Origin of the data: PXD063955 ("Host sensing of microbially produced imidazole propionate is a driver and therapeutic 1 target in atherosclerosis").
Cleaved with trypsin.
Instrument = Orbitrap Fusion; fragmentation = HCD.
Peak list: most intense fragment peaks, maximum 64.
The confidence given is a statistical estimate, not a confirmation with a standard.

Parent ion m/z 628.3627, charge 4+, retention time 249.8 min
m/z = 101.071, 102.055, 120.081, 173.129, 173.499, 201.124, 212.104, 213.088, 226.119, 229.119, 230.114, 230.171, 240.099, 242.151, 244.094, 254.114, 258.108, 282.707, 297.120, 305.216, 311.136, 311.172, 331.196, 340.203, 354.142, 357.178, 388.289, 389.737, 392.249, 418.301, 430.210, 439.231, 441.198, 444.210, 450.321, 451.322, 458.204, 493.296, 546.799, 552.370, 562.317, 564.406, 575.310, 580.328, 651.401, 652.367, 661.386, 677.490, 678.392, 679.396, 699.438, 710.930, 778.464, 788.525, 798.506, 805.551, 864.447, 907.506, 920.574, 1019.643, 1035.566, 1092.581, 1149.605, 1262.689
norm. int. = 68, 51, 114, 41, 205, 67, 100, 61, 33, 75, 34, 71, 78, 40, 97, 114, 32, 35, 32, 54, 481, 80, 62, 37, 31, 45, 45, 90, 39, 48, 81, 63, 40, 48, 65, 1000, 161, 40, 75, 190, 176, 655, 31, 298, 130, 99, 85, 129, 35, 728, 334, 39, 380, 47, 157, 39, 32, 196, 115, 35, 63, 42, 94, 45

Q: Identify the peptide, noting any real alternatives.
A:
#1 [TMTpro]-STSVVEQGGIQTVDQLIK[TMTpro] 99%

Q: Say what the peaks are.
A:
101.07 immonium Q
102.06 immonium E
173.13 TV-CO internal
201.12 TV internal
212.10 QT-H2O internal
229.12 VE internal
230.11 QT internal
240.10 EQ-H2O internal
242.15 IQ internal
244.09 DQ internal
258.11 EQ internal
282.71 y2++
305.22 tag ion
357.18 VEQ internal
392.25 b1
444.21 QTVD internal
451.32 y1
493.30 b2
562.32 b3-H2O
564.41 y2
580.33 b3
651.40 a4
661.39 b4-H2O
677.49 y3
679.40 b4
778.46 b5
788.53 y4-NH3
805.55 y4
907.51 b6
920.57 y5
1019.64 y6
1035.57 b7
1092.58 b8
1149.61 b9
1262.69 b10